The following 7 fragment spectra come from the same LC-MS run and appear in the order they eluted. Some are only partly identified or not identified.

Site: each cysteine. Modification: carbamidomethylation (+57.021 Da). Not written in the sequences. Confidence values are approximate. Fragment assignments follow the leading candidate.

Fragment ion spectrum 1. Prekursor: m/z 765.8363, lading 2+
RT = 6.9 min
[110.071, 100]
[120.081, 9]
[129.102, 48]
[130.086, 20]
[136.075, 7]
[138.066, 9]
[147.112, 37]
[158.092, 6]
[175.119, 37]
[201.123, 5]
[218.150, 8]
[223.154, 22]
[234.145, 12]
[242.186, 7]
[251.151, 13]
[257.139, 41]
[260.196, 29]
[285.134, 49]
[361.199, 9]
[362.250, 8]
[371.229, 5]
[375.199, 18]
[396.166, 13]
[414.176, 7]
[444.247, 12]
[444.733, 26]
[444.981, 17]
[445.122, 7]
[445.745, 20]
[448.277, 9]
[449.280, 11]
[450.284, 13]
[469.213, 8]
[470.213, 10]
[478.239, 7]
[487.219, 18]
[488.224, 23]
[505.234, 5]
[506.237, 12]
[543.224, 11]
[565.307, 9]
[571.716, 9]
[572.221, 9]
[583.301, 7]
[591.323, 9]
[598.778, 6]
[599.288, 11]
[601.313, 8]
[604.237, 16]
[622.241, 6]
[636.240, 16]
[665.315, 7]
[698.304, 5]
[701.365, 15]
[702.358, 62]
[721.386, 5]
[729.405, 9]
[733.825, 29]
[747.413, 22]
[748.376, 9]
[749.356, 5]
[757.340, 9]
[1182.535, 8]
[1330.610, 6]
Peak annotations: y(1) +K at 147.112, y(2) +L at 260.196, b(2) +HF at 285.134, b(3) +E at 414.176, b(9)(2+) at 571.716, b(10)(2+) +E at 636.240, y(1)-H2O at 129.102, y(1)-NH3 at 130.086, y(2)-H2O at 242.186, y(3)-H2O at 371.229, y(10)-CH4SO at 1182.535, b(3)-H2O at 396.166, a(2) at 257.139, H immonium at 110.071, F immonium at 120.081, b(9)(2+) M+1 at 572.221
Suggested sequence: HFEEHNSM[+15.9949]NELK
Confidence: 99%
Calculated monoisotopic mass: 1529.6569 Da
Backbone bonds with an ion: 5 of 11
Species: Homo sapiens

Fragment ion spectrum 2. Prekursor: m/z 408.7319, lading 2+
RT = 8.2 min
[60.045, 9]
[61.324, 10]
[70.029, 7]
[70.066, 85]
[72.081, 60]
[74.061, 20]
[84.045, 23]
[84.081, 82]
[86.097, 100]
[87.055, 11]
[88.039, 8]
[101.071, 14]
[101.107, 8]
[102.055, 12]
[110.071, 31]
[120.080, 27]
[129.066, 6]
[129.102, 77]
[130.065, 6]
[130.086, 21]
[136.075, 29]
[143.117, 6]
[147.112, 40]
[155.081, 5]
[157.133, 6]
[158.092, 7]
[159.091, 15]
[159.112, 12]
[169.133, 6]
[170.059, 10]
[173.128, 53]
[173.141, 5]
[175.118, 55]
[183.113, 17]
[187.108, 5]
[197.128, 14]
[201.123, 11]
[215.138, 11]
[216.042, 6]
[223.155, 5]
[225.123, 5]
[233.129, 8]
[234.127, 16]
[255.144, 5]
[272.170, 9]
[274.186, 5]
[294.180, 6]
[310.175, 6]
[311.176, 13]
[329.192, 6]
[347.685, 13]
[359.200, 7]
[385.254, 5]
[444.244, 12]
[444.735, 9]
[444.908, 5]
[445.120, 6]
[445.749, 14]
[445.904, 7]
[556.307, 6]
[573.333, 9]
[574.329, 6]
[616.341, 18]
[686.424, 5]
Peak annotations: y(1) +K at 147.112, y(6) at 574.329, y(1)-H2O at 129.102, y(1)-NH3 at 130.086, y(2)-NH3 at 201.123, y(6)-H2O at 556.307, a(1) at 101.107, E-H2O immonium at 84.045, K-NH3 immonium at 84.081, L/I immonium at 86.097, E immonium at 102.055
Suggested sequence: KGGIEGGAK
Confidence: 65%

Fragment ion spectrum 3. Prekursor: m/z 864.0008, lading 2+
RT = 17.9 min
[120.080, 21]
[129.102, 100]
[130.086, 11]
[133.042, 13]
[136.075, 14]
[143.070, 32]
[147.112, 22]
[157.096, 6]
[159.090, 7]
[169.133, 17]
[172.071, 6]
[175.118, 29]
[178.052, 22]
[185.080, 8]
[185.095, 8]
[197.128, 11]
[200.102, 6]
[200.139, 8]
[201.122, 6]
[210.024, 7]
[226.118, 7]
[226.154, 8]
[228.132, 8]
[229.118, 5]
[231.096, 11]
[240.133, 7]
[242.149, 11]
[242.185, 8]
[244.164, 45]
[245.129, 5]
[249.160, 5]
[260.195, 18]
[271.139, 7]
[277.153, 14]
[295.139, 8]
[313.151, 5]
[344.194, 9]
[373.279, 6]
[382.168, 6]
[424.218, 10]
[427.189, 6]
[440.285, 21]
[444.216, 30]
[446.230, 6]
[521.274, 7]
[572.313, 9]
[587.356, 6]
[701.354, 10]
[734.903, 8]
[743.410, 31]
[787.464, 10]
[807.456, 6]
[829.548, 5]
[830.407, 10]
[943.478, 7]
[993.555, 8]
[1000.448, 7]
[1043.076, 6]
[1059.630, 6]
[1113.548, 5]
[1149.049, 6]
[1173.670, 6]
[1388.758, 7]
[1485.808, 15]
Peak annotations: y(1) +K at 147.112, y(2) +L at 260.195, y(3) +L at 373.279, y(9) at 1059.630, y(10) +N at 1173.670, y(12) +SQ at 1388.758, y(13) +P at 1485.808, y(13)(2+) at 743.410, y(14)(2+) +K at 807.456, b(2) +IK at 242.185, y(1)-H2O at 129.102, y(1)-NH3 at 130.086, y(13)-NH3(2+) at 734.903
Suggested sequence: IKPSQNTETLELLLK
Confidence: 99%
Calculated monoisotopic mass: 1725.9877 Da
Backbone bonds with an ion: 8 of 14
Species: Homo sapiens

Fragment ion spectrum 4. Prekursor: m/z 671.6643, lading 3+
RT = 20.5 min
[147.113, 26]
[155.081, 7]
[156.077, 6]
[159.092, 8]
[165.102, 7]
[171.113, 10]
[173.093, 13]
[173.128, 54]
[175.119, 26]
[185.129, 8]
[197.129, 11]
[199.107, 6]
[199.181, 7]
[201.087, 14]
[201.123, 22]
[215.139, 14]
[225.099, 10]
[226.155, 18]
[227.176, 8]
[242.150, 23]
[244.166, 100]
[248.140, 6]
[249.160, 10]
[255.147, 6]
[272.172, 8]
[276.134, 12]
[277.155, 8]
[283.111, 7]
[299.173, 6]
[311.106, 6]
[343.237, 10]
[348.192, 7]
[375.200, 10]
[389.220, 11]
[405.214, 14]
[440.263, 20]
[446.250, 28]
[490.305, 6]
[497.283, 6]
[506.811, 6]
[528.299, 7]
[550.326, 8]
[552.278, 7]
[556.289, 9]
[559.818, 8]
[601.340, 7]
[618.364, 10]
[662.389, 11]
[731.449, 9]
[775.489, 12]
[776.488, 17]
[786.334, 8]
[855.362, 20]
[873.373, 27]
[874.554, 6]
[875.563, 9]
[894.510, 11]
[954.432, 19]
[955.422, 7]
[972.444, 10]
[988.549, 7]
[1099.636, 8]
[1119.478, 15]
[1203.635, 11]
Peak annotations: y(1) +K at 147.113, y(2) +P at 244.166, y(3) +V at 343.237, y(4) +F at 490.305, y(5) +Q at 618.364, y(6) +L at 731.449, y(7) +Y at 894.510, b(2) +SL at 201.123, b(3) +F at 348.192, b(5) +AH at 556.289, b(7) +DD at 786.334, b(8) +S at 873.373, b(9) +V at 972.444, b(10) +M[+15.9949] at 1119.478, y(2)-H2O at 226.155, y(5)-NH3 at 601.340, b(8)-H2O at 855.362, b(9)-H2O at 954.432, a(2) at 173.128, internal-VP at 197.129, internal-LQ at 242.150, internal-QF-CO at 248.140, internal-YL-CO at 249.160, internal-QF at 276.134, internal-YL at 277.155, internal-M[+15.9949]Y-CO at 283.111, internal-M[+15.9949]Y at 311.106, internal-LQF at 389.220, internal-YLQ at 405.214, internal-YLQF at 552.278
Suggested sequence: SLFAHDDSVM[+15.9949]YLQFVPK
Confidence: 99%
Calculated monoisotopic mass: 2011.9713 Da
Backbone bonds with an ion: 13 of 16
Species: Homo sapiens

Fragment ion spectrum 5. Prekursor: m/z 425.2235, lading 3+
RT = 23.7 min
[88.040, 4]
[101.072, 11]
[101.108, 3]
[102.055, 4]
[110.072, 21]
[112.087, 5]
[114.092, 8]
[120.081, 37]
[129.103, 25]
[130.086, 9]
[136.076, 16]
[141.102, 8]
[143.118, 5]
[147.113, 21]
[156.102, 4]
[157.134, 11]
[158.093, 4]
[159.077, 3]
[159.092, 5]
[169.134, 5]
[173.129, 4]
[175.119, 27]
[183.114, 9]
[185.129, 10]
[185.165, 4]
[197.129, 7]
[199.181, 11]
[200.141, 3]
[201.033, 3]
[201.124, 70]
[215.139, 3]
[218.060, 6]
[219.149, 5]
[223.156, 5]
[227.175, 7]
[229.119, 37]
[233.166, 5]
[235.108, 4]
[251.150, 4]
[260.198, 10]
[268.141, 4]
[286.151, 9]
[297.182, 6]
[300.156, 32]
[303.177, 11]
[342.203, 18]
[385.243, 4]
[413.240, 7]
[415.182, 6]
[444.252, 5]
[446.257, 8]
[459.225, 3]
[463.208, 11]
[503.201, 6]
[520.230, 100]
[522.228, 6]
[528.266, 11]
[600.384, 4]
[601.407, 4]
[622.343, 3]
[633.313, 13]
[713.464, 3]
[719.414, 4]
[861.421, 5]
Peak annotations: y(1) +R at 175.119, y(2) +Q at 303.177, y(3) +C at 463.208, y(4) +G at 520.230, y(5) +I at 633.313, y(7) +DL at 861.421, b(2) +DL at 229.119, b(3) +L at 342.203, b(4) +A at 413.240, b(5) +D at 528.266, y(1)-NH3 at 158.093, y(2)-NH3 at 286.151, y(4)-NH3 at 503.201, a(1) at 88.040, a(2) at 201.124, a(4) at 385.243, internal-LA-CO at 157.134, internal-LA at 185.129, internal-LL-CO at 199.181, internal-GC at 218.060, internal-LL at 227.175, internal-LAD at 300.156, Q immonium at 101.072, R-NH3 immonium at 112.087
Suggested sequence: DLLADLIGCQR
Confidence: 99%
Calculated monoisotopic mass: 1272.6496 Da
Backbone bonds with an ion: 9 of 10
Species: Homo sapiens

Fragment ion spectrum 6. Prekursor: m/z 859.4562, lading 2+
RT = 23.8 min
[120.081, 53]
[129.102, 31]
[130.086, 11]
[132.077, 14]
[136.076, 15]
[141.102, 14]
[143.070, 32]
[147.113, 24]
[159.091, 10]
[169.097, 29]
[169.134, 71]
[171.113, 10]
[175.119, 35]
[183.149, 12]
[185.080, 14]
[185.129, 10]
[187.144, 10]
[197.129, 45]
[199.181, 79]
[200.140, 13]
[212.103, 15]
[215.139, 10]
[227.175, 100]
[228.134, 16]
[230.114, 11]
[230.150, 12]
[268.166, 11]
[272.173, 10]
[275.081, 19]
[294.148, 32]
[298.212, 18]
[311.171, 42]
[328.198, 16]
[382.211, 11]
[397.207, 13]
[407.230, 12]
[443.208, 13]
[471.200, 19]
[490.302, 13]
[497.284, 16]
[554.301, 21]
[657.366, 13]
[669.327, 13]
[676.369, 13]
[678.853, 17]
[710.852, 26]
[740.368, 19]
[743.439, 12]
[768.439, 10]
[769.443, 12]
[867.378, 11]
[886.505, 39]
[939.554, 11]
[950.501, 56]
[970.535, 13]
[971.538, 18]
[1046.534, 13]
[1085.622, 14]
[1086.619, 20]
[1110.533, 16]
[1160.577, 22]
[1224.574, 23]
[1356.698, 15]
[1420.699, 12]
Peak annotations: y(1) +K at 147.113, y(2) +M[+15.9949] at 294.148, y(3) +L at 407.230, y(4) +F at 554.301, y(5) +D at 669.327, y(6) +A at 740.368, y(8) +PI at 950.501, y(9) +C at 1110.533, y(10) +N at 1224.574, y(12) +PV at 1420.699, y(12)(2+) at 710.852, b(2) +LL at 227.175, b(3) +A at 298.212, y(1)-H2O at 129.102, y(1)-NH3 at 130.086, y(2)-CH4SO at 230.150, y(4)-CH4SO at 490.302, y(6)-CH4SO at 676.369, y(8)-CH4SO at 886.505, y(9)-CH4SO at 1046.534, y(10)-CH4SO at 1160.577, y(12)-CH4SO at 1356.698, y(12)-CH4SO(2+) at 678.853, a(2) at 199.181, internal-APV at 268.166, internal-PVN at 311.171, internal-APVN at 382.211, internal-PIAD at 397.207, internal-PVNC at 471.200, F immonium at 120.081
Suggested sequence: LLAPVNCPIADFLM[+15.9949]K
Confidence: 99%
Calculated monoisotopic mass: 1716.8943 Da
Backbone bonds with an ion: 11 of 14
Species: Homo sapiens

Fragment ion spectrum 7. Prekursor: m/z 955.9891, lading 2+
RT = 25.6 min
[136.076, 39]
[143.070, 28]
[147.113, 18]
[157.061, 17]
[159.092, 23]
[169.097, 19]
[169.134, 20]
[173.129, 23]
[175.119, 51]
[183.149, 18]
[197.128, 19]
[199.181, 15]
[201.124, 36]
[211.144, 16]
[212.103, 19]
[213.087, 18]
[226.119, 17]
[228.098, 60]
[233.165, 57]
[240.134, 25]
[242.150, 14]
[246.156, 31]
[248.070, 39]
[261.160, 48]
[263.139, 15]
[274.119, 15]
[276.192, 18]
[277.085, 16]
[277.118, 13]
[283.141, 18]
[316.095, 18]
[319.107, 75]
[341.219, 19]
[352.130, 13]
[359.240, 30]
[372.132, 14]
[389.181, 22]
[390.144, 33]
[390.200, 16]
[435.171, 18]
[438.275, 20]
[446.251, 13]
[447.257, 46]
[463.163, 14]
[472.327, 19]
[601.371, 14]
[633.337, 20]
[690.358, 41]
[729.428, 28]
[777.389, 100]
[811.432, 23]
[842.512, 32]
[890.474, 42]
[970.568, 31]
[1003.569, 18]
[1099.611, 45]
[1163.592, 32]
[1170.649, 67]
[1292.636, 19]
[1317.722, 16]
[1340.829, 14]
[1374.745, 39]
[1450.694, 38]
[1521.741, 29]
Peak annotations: y(1) +R at 175.119, y(2) +A at 246.156, y(3) +I at 359.240, y(4) +I at 472.327, y(5) +E at 601.371, y(6) +Q at 729.428, y(7) +L at 842.512, y(8) +Q at 970.568, y(9) +E at 1099.611, y(10) +A at 1170.649, y(11) +F at 1317.722, y(12) +G at 1374.745, b(2) +LF at 261.160, b(3) +E at 390.200, a(2) at 233.165, internal-M[+15.9949]GF at 352.130
Suggested sequence: LFEM[+15.9949]GFAEQLQEIIAR
Confidence: 99%
Calculated monoisotopic mass: 1909.9608 Da
Backbone bonds with an ion: 14 of 15
Species: Homo sapiens

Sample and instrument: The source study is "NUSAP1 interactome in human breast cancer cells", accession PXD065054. Sample species: Homo sapiens. The sample: strain: MDA-MB-231; material: cell lysate; genotype: stable Flag-NUSAP1 expression; health: triple-negative breast cancer; treatment: MG132; dose: 10 µM; time: 6 h; extract: anti-Flag immunoprecipitation. Proteolysis: trypsin. Fragmentation was carried out by HCD, with Q Exactive HF as the instrument.